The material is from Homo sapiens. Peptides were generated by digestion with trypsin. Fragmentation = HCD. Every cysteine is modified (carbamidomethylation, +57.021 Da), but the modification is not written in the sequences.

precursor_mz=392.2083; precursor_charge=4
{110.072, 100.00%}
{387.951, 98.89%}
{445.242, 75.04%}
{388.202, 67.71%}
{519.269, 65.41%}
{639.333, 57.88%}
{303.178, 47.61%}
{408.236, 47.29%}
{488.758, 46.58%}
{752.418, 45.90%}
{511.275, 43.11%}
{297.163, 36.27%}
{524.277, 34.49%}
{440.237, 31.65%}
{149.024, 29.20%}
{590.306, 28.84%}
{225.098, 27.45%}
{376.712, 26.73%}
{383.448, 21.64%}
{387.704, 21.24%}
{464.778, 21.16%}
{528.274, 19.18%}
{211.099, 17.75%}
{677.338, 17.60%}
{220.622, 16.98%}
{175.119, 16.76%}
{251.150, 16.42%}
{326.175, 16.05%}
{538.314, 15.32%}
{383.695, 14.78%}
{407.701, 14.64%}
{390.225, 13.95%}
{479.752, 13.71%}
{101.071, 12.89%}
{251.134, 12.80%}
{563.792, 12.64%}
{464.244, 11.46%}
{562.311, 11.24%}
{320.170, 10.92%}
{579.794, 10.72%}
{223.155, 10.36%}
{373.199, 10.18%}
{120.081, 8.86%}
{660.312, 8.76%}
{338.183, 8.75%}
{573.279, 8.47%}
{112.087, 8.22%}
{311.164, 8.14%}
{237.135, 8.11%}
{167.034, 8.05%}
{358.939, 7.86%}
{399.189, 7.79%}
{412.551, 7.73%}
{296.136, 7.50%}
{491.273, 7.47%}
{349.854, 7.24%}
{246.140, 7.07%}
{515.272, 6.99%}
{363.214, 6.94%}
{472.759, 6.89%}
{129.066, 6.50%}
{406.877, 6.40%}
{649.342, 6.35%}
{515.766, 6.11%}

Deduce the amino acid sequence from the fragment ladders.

A neutral mass of 1564.804 Da follows from the precursor at m/z 392.2083 with charge 4+.

Series: y; read from: C-terminus; start: water plus a proton (19.018):
y1 175.119: +156.101 = R
y2 303.178: +128.059 = Q
y3 440.237: +137.059 = H
y4 511.275: +71.038 = A
y5 639.333: +128.058 = Q
y6 752.418: +113.085 = L/I
Last y -> MH+ (whole peptide): 813.39 = a gap, left open

b ions: N-terminus first, starting mass one proton (1.007):
b(n) 519.269: +518.262 = a gap, left open
b(n) 590.306: +71.037 = A
b(n) 677.338: +87.032 = S

Between the cleavages of b 677.338 and y 752.418, by the precursor mass: 137.06 = H

Combined: [518.262]ASHLQAHQR. These steps give only the mass of each gap. Read L as L or I.

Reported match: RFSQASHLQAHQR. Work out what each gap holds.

- RFSQ: calculated 518.260, observed 518.262
Peptide mass: 1564.797 Da (calculated).

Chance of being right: 0.99
Peak annotations:
175.119,y1
303.178,y2
440.237,y3
220.622,y3^2
511.275,y4
639.333,y5
320.170,y5^2
752.418,y6
376.712,y6^2
445.242,y7^2
297.163,y7^3
488.758,y8^2
326.175,y8^3
524.277,y9^2
349.854,y9^3
519.269,b4
590.306,b5
677.338,b6
407.701,b7^2
464.244,b8^2
528.274,b9^2
563.792,b10^2
479.752,y8-18^2
515.272,y9-18^2
515.766,y9-17^2
579.794,y10-17^2
373.199,b3-18
251.134,b4-18^2
573.279,b5-17
660.312,b6-17
399.189,b7-17^2
363.214,a3
491.273,a4
562.311,a5
649.342,a6
387.704,precursor-18^4
387.951,precursor-17^4
223.155,internal HL-28
225.098,internal SH
251.150,internal HL
296.136,internal ASH
338.183,internal SHL
101.071,imm. Q
110.072,imm. H
112.087,imm. R-17
120.081,imm. F
388.202,precursor-17^4 13C